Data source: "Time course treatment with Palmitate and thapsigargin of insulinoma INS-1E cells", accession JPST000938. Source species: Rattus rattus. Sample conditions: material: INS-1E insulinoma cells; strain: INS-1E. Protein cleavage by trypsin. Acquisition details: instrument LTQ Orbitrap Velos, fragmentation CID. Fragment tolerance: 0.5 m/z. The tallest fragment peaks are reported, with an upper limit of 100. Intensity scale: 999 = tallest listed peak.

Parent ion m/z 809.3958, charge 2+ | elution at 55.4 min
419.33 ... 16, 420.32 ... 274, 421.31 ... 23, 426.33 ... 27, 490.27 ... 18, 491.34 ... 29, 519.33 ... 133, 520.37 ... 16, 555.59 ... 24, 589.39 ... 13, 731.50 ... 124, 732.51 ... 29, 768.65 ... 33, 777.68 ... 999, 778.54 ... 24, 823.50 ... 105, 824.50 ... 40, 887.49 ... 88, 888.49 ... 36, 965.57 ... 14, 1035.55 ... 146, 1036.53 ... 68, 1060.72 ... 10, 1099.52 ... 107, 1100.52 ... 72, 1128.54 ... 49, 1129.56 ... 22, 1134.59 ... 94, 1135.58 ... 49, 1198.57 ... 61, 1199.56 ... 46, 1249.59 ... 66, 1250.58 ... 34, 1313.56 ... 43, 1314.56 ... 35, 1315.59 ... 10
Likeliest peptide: (itraq8)-DVPDSFYPAM(ox)R (firm, 98%)
Molecular formula: C65[13C]7H108N17[15N]O22S; Monoisotopic mass: 1616.7811 Da; Precursor error: -2.5 ppm; Share of listed intensity explained: 38%; Cleavages seen: 5 of 10
Peak labels: 490.27 y(4), 887.49 y(7), 1099.52 y(9), 1198.57 y(10), 420.32 b(1), 519.33 b(2), 731.50 b(4), 965.57 b(6), 1128.54 b(7), 491.34 a(2), 421.31 b(1) iso1, 520.37 b(2) iso1, 732.51 b(4) iso1, 888.49 y(7) iso1, 1100.52 y(9) iso1, 1129.56 b(7) iso1, 1199.56 y(10) iso1